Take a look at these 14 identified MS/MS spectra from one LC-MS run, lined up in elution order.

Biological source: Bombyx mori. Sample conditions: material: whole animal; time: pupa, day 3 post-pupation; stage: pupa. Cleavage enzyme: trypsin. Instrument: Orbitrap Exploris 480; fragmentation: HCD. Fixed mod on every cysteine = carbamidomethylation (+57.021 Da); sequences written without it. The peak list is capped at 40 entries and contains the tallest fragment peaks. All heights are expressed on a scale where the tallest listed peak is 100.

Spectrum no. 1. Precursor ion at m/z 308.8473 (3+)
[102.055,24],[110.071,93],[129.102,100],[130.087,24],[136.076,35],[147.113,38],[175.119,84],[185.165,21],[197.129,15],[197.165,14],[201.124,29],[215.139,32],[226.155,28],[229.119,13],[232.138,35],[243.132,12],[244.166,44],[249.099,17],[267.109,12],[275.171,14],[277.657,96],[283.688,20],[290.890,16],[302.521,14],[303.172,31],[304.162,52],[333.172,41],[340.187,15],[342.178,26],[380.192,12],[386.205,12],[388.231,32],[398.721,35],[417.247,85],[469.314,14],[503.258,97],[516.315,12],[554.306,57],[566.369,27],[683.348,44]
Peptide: KIEHLER
Est. probability: 99%
Share of listed intensity explained: 53%
Residues whose order the peaks leave open: none
Fragment assignments: y4++ at 277.66, imm H at 110.07, y3 at 417.25, y1 at 175.12, y4 at 554.31, y2 at 304.16, y5 at 683.35, y5-H2O++ at 333.17, y6++ at 398.72, int IE-CO at 215.14, prec-NH3+++ at 303.17, y5++ at 342.18, imm E at 102.06, int EH-H2O at 249.10, int IEH at 380.19, int EH at 267.11, int IE at 243.13

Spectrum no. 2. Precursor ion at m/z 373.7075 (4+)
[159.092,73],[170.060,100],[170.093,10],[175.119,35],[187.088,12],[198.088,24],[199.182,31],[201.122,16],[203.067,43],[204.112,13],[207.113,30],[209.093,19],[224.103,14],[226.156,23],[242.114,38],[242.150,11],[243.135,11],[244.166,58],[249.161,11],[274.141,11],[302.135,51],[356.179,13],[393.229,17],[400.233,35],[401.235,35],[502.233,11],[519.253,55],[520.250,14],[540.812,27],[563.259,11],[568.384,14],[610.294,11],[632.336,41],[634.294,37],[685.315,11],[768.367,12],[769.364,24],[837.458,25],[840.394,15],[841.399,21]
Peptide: WQPGDRPSPVKPK
Est. probability: 90%
Share of listed intensity explained: 21%
Residues whose order the peaks leave open: W1-Q2, G4-S8, P9-K11, P12-K13
Fragment assignments: imm W at 159.09, y2 at 244.17, y10++ at 540.81, y2-H2O at 226.16, y11+++ at 393.23, y5 at 568.38, b9-H2O++ at 502.23

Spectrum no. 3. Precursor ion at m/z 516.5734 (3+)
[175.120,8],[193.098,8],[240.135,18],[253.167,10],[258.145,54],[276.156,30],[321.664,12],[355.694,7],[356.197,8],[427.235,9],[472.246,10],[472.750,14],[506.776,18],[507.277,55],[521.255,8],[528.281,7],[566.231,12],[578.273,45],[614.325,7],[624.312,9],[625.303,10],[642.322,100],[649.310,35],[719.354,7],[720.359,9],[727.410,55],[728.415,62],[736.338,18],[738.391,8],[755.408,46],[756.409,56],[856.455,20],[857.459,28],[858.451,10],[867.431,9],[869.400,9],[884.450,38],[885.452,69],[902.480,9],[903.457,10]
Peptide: AHNQDLGYAGSCVR
Est. probability: 90%
Share of listed intensity explained: 14%
Residues whose order the peaks leave open: A1-D5, S11-V13
Fragment assignments: y5 at 578.27, y6 at 649.31, b7 at 736.34, b5 at 566.23, y8 at 869.40, y1 at 175.12, y4 at 521.26

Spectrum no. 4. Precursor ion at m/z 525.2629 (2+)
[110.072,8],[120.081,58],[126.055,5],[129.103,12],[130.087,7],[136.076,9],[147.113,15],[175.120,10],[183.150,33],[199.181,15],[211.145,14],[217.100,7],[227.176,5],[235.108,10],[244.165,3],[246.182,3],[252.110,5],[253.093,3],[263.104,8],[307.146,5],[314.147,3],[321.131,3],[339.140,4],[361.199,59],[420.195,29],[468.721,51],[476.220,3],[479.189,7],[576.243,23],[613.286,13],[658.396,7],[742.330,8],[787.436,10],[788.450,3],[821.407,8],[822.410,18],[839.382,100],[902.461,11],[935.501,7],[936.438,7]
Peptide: LPPEHDWR
Est. probability: 99%
Share of listed intensity explained: 61%
Residues whose order the peaks leave open: H5-D6
Fragment assignments: y6 at 839.38, y2 at 361.20, y7++ at 468.72, a2 at 183.15, y6++ at 420.20, int PPEHD at 576.24, b2 at 211.15, y4 at 613.29, y1 at 175.12, imm H at 110.07, y5 at 742.33, y7 at 936.44, int PEHD at 479.19, y4++ at 307.15, int HD at 253.09

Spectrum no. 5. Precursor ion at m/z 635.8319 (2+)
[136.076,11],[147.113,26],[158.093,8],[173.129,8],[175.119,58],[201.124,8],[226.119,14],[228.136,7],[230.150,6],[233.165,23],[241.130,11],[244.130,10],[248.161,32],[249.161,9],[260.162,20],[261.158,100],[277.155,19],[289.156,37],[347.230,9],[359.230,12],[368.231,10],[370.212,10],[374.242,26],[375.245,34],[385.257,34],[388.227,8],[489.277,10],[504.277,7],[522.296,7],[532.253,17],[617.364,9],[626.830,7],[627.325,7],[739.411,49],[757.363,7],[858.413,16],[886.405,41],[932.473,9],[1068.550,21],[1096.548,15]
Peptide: [-17.0265]-QYTRPQEPIR
Est. probability: 90%
Share of listed intensity explained: 40%
Protein's organism: Bombyx mori
Residues whose order the peaks leave open: Q1-R4, P5-Q6, P8-I9
Fragment assignments: y1 at 175.12, y6 at 739.41, b7 at 886.41, y3 at 385.26, a9 at 1068.55, b4 at 532.25, a7 at 858.41, b9 at 1096.55, imm Y at 136.08, y6++ at 370.21, y3-NH3 at 368.23, y1-NH3 at 158.09, prec-NH3++ at 627.33, b6 at 757.36, prec-H2O++ at 626.83

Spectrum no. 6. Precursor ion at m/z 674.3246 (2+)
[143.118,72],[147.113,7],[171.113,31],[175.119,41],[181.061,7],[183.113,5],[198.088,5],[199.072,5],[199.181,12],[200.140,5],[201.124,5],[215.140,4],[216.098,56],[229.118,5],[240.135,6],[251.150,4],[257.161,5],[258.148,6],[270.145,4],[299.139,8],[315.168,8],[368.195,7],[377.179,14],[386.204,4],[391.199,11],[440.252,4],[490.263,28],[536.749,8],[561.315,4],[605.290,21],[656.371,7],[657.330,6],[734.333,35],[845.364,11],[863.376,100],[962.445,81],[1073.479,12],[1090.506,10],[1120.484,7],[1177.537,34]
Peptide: GISQVEEDLSDR
Est. probability: 99%
Share of listed intensity explained: 86%
Protein's organism: Bombyx mori
Residues whose order the peaks leave open: G1-I2, S10-D11
Fragment assignments: y7 at 863.38, y8 at 962.45, a2 at 143.12, int SQ at 216.10, y1 at 175.12, y6 at 734.33, y10 at 1177.54, b2 at 171.11, y4 at 490.26, y5 at 605.29, y3 at 377.18, y9-NH3 at 1073.48, y7-H2O at 845.36, y9 at 1090.51, int SQV at 315.17, y9-H2O++ at 536.75, b4-H2O at 368.20, b3 at 258.15, b3-H2O at 240.14, int VE at 229.12, int SQ-H2O at 198.09, int IS-H2O at 183.11, int IS at 201.12, b4 at 386.20

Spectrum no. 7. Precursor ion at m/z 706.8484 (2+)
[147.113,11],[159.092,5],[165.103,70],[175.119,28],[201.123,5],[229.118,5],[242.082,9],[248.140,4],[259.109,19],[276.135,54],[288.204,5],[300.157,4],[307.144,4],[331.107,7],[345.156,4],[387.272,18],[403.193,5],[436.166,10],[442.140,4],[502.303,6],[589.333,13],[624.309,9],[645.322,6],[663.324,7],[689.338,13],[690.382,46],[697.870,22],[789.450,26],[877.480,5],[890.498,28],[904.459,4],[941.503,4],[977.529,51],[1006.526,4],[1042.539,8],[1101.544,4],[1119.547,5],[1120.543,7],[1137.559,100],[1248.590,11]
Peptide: FQCSTVTSDVLR
Est. probability: 99%
Share of listed intensity explained: 68%
Residues whose order the peaks leave open: F1-Q2
Fragment assignments: y10 at 1137.56, b2 at 276.14, y9 at 977.53, y6 at 690.38, y1 at 175.12, y8 at 890.50, y7 at 789.45, b2-NH3 at 259.11, y3 at 387.27, y5 at 589.33, y11-NH3 at 1248.59, b3 at 436.17, y11-H2O++ at 624.31, y10-NH3 at 1120.54, y4 at 502.30, int TV at 201.12, y10-H2O at 1119.55, y2 at 288.20, a2 at 248.14

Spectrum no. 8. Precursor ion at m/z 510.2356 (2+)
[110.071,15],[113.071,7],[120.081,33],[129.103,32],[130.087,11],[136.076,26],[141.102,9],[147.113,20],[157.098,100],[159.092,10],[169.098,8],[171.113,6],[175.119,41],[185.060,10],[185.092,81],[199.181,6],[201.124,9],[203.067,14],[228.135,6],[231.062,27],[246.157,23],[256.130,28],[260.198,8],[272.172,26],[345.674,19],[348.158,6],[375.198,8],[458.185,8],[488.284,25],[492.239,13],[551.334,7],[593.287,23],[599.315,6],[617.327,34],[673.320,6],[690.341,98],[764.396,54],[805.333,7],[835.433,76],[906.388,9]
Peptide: DDVPTWMR
Est. probability: 99%
Share of listed intensity explained: 26%
Residues whose order the peaks leave open: W6-M7
Fragment assignments: y5 at 690.34, y1 at 175.12, b2 at 231.06, y4 at 593.29, y5++ at 345.67, a2 at 203.07, y3 at 492.24, imm W at 159.09, y5-NH3 at 673.32

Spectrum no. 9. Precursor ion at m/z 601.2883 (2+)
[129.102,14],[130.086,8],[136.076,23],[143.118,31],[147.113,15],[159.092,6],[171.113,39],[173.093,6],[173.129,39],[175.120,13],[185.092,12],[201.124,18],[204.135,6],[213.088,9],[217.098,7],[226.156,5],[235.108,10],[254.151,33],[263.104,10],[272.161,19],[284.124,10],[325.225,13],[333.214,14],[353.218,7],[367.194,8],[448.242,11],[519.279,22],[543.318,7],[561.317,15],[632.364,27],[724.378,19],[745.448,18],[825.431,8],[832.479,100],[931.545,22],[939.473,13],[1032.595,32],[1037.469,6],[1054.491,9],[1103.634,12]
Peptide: FDNTYSLWR
Est. probability: 99%
Share of listed intensity explained: 19%
Residues whose order the peaks leave open: S6-W8
Fragment assignments: imm Y at 136.08, y5 at 724.38, y4 at 561.32, y1 at 175.12, y7 at 939.47, b2 at 263.10, a2 at 235.11, y8 at 1054.49, y6 at 825.43, imm W at 159.09, y8-NH3 at 1037.47
Apparently also in the isolation window: VATVSLLADSVK (2+, m/z 601.85): y1 at 147.11, b2 at 171.11, b3 at 272.16, y3 at 333.21, y4 at 448.24, y5 at 519.28, y6 at 632.36, y7 at 745.45, y8 at 832.48, y9 at 931.55, y10 at 1032.60, y11 at 1103.63

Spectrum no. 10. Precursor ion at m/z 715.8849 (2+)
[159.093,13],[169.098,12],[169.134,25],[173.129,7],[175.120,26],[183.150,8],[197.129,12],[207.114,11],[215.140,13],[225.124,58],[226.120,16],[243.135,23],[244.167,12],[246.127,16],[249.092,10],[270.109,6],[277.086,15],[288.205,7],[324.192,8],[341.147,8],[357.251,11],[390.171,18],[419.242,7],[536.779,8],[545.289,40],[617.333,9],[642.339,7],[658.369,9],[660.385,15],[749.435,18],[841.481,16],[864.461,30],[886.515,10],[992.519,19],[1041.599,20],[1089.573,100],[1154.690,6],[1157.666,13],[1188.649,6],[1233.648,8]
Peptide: M[+15.9949]EISLGEALNPIK
Est. probability: 90%
Share of listed intensity explained: 14%
Residues whose order the peaks leave open: M1-E2, S4-L5, G6-N10, P11-K13
Fragment assignments: y10 at 1041.60, b3 at 390.17, y8 at 841.48, b2 at 277.09, y3 at 357.25, a2 at 249.09, y11 at 1154.69

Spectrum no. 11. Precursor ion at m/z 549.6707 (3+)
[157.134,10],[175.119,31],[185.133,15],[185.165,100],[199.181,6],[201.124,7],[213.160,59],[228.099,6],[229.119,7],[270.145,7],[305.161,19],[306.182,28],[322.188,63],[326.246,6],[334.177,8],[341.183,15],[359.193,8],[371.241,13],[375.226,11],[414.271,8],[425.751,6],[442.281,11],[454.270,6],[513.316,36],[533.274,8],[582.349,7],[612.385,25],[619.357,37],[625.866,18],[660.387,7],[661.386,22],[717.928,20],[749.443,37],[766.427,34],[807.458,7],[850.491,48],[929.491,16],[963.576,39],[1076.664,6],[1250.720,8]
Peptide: IVLASSILTHVAAPVR
Est. probability: 99%
Share of listed intensity explained: 63%
Protein's organism: Bombyx mori
Residues whose order the peaks leave open: I1-V2, P14-V15
Fragment assignments: a2 at 185.17, b2 at 213.16, y8 at 850.49, y9 at 963.58, y7 at 749.44, y5 at 513.32, y1 at 175.12, y6 at 612.39, y13++ at 661.39, y14++ at 717.93, y12++ at 625.87, y3 at 371.24, y4 at 442.28, y7++ at 375.23, int LASS at 359.19, y12 at 1250.72, y11++ at 582.35, int SI at 201.12, y8++ at 425.75, b3 at 326.25, y10 at 1076.66

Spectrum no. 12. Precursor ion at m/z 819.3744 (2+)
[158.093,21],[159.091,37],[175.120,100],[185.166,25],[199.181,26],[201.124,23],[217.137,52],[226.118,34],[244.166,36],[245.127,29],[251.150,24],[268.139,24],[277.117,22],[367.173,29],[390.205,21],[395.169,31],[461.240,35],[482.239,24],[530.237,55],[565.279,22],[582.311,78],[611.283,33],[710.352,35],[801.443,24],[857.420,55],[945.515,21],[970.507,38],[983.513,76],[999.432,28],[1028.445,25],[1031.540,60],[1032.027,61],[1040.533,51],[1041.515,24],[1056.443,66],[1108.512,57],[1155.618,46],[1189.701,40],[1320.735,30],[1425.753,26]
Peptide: [-17.0265]-QRFDSYFEPFYR
Est. probability: 90%
Share of listed intensity explained: 29%
Residues whose order the peaks leave open: Q1-R2, F3-D4, S5-E8, P9-Y11
Fragment assignments: y1 at 175.12, y4 at 582.31, b8 at 1056.44, y8 at 1108.51, b4 at 530.24, a8 at 1028.45, b2 at 268.14, y4-NH3 at 565.28, y1-NH3 at 158.09

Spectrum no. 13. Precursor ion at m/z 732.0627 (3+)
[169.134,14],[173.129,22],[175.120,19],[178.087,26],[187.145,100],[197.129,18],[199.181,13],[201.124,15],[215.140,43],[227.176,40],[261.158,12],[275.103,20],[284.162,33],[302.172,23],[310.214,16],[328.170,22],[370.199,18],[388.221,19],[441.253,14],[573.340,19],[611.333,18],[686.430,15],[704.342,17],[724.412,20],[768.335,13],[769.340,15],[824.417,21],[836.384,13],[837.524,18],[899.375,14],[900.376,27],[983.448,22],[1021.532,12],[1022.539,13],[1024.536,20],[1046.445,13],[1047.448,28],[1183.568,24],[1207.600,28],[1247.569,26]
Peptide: MPVLIGFNENELLINHVNK
Est. probability: 90%
Share of listed intensity explained: 12%
Residues whose order the peaks leave open: M1-V3, I5-L13, N15-V17
Fragment assignments: b3 at 328.17, y6 at 724.41, b18++ at 1024.54, y5 at 611.33, b4 at 441.25, y2 at 261.16
Apparently also in the isolation window: TLSLFMDM[+15.9949]SPFR (2+, m/z 730.85): y1 at 175.12, b2 at 215.14, b3 at 302.17, y6 at 768.34, y7 at 899.38, y8 at 1046.45

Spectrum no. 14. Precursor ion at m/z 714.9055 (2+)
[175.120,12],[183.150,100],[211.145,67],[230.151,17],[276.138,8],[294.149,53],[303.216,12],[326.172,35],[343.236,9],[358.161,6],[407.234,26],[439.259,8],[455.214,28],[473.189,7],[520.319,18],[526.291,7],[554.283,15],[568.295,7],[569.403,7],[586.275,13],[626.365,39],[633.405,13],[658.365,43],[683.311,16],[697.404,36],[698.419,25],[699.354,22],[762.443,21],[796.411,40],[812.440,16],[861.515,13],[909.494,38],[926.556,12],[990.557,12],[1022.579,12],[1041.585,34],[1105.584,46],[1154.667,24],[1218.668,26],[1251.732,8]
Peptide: IPLDEVELLIM[+15.9949]K
Est. probability: 99%
Share of listed intensity explained: 82%
Protein's organism: Bombyx mori
Residues whose order the peaks leave open: M11-K12
Fragment assignments: a2 at 183.15, b2 at 211.15, y2 at 294.15, y9 at 1105.58, y11++ at 658.37, b7 at 796.41, y11-CH4SO++ at 626.37, b8 at 909.49, int PLD at 326.17, y9-CH4SO at 1041.59, int PLDE at 455.21, y3 at 407.23, y10 at 1218.67, y10-CH4SO at 1154.67, y6 at 762.44, y4 at 520.32, y2-CH4SO at 230.15, int PLDEV at 554.28, y5 at 633.41, y7 at 861.52, y8-CH4SO at 926.56, y8 at 990.56, b9 at 1022.58, y3-CH4SO at 343.24, y2-H2O at 276.14, b4 at 439.26, b5 at 568.30, int DEVE at 473.19, y5-CH4SO at 569.40, int LDE at 358.16